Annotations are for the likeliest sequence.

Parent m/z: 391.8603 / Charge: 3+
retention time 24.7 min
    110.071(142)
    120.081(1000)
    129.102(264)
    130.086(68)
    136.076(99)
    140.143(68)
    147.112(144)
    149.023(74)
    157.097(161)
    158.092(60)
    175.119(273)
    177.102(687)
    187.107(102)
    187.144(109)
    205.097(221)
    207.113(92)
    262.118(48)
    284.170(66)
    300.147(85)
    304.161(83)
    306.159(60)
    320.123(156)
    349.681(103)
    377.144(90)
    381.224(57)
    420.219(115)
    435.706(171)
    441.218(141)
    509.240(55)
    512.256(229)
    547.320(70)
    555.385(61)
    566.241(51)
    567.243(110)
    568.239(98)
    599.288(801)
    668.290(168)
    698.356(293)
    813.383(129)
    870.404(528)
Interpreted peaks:
175.119: y1
441.218: y3
512.256: y4
599.288: y5
300.147: y5++
698.356: y6
349.681: y6++
813.383: y7
509.240: y9++
157.097: b2
304.161: b3
870.404: b9
435.706: b9++
158.092: y1-NH3
129.102: a2
177.102: int(GF-CO)
187.107: int(VS)
205.097: int(GF)
262.118: int(GFG)
320.123: int(FGD)
377.144: int(GFGD)
110.071: imm H
120.081: imm F
Assignment: VGFGDVSAHER (prob. 0.99)
Modified residues: none
Formula: C50H76N16O17
Monoisotopic mass: 1172.5574 Da
Precursor error: +1.4 ppm
Matched intensity: 79%
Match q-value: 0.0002
From protein: Endoplasmic reticulum resident protein 44-like (LOC116306711, A0A6P8IZQ9)
Precursor neutral mass: 1172.559 Da
Residues whose order the peaks leave open: V1-G2

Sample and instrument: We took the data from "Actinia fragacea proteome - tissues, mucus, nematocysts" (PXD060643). The biological material was derived from Actinia fragacea. Sample details: material: nematocysts; extract: SDT buffer protein extract, trypsin digest. Proteolysis was carried out with trypsin. The peptides were measured on Q Exactive HF.